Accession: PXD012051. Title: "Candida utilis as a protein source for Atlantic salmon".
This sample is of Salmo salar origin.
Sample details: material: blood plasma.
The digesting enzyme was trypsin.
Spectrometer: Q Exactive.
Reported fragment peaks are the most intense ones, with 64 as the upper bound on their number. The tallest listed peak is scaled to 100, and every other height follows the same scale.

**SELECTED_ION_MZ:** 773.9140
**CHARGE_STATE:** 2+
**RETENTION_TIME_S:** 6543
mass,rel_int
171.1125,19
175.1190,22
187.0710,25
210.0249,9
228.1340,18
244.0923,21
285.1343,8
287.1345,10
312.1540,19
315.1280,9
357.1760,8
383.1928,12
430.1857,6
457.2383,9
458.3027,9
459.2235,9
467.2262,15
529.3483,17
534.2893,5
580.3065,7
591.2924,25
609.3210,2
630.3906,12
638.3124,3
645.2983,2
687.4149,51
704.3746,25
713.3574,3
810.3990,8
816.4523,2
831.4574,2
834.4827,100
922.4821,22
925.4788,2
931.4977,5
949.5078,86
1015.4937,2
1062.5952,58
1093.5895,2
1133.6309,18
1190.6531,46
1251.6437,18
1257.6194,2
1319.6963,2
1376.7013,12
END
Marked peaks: nothing assigned
Best match: unknown
Measured neutral mass: 1545.813 Da